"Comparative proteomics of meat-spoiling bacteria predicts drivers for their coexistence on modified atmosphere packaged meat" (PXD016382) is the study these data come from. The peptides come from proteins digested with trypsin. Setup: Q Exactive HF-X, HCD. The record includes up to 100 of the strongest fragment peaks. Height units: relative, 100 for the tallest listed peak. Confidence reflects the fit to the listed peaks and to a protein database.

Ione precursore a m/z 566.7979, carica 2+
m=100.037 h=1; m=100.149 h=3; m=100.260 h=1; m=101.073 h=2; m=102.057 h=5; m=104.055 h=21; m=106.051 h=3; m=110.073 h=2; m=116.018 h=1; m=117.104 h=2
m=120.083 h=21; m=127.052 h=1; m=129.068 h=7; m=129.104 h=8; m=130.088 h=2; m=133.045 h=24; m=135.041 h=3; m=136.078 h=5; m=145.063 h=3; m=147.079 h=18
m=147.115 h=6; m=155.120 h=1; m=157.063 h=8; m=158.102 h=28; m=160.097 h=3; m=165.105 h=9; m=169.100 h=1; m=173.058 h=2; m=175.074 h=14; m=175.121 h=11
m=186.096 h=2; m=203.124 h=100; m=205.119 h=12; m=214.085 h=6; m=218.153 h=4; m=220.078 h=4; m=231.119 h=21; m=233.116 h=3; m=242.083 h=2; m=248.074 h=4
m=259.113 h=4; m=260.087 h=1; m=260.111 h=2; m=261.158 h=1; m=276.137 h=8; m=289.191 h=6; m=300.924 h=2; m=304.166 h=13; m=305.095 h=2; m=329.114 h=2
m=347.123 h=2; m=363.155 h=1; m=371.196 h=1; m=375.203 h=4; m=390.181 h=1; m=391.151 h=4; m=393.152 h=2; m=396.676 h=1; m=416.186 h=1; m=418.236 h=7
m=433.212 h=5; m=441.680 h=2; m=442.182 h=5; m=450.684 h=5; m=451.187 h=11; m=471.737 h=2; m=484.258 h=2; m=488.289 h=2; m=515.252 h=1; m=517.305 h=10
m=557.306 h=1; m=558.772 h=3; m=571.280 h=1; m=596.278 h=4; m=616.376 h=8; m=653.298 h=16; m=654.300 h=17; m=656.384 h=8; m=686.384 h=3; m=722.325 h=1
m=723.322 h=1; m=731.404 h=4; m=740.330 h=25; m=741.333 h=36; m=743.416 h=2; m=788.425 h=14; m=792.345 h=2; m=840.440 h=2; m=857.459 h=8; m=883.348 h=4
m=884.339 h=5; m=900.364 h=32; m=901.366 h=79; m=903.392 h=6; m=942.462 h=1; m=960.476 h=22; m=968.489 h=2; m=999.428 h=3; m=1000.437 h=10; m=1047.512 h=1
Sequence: FQNSPAINNK (fairly confident, 90%)
PTMs: none
Monoisotopic mass: 1131.5673 Da
Mass error: +12.3 ppm
Cleavages seen: 7 of 9
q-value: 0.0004
Measured neutral mass: 1131.581 Da
Residues whose order the peaks leave open: F1-Q2, P5-A6
Annotated peaks:
147.115  y1 +K
261.158  y2 +N
375.203  y3 +N
488.289  y4 +I
656.384  y6 +PA
743.416  y7 +S
857.459  y8 +N
276.137  b2 +FQ
390.181  b3 +N
129.104  y1-H2O
130.088  y1-NH3
840.440  y8-NH3
968.489  y9-NH3
484.258  y9-H2O++
259.113  b2-NH3
101.073  imm(Q)
120.083  imm(F)
Probably co-isolated: SSGDGDVVEAAK, 2+, precursor 567.78. Ions: b2 175.074, y2 218.153, y3 289.191, b4 347.123, y4 418.236, y5 517.305, y6 616.376, y7 731.404, y8 788.425, y10 960.476, y11 1047.512